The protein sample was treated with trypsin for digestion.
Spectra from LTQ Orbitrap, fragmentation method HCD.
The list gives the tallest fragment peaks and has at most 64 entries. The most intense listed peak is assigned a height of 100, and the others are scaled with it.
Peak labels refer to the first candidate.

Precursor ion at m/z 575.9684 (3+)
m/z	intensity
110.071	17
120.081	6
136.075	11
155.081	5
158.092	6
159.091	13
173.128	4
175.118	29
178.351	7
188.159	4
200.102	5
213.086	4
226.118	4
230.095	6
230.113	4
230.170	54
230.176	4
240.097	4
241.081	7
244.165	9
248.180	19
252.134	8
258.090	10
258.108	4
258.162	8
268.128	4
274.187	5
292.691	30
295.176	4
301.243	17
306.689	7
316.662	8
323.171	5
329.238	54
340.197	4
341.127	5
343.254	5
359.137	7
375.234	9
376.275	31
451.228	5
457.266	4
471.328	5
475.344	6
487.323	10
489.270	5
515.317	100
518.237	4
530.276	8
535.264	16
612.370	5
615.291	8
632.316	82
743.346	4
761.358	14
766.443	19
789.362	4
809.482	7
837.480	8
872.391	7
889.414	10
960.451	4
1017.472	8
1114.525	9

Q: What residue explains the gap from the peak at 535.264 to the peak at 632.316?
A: The peaks are 97.052 apart, matching proline (P) with residue mass 97.053.

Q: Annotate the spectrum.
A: {"175.118": "y1+ +R", "274.187": "y2+ +V", "375.234": "y3+ +T", "535.264": "y4+ +C[Carbamidomethyl]", "632.316": "y5+ +P", "316.662": "y5++", "761.358": "y6+ +E", "889.414": "y7+ +Q", "960.451": "y8+ +A", "1017.472": "y9+ +G", "1114.525": "y10+ +P", "329.238": "b1+ +[TMT6plex]-V", "515.317": "b2+ +W", "612.370": "b3+ +P", "766.443": "b5+ +PG", "837.480": "b6+ +A", "158.092": "y1-NH3+", "518.237": "y4-NH3+", "615.291": "y5-NH3+", "743.346": "y6-H2O+", "872.391": "y7-NH3+", "301.243": "a1+", "487.323": "a2+", "809.482": "a6+", "155.081": "PG internal", "200.102": "AQ internal", "226.118": "PGA internal", "230.095": "PC[Carbamidomethyl]-CO internal", "230.113": "QE-CO internal", "240.097": "QE-H2O internal", "252.134": "PPG internal", "258.090": "PC[Carbamidomethyl] internal", "258.108": "QE internal", "323.171": "PPGA internal", "341.127": "PC[Carbamidomethyl]T-H2O internal", "359.137": "PC[Carbamidomethyl]T internal", "451.228": "PPGAQ internal", "159.091": "imm(W)", "230.170": "whole tag"}

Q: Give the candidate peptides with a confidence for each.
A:
#1 [TMT6plex]-VWPPGAQEPC[Carbamidomethyl]TVR, 0.99

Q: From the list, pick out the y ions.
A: y1, y2, y3, y4, y5, y6, y7, y8, y9 and y10.

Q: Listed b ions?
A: b1, b2, b3, b5 and b6.

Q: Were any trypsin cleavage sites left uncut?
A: No, none.

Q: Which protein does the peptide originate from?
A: Nicotinate phosphoribosyltransferase (NAPRT, Q6XQN6, Homo sapiens), residues 454 to 466.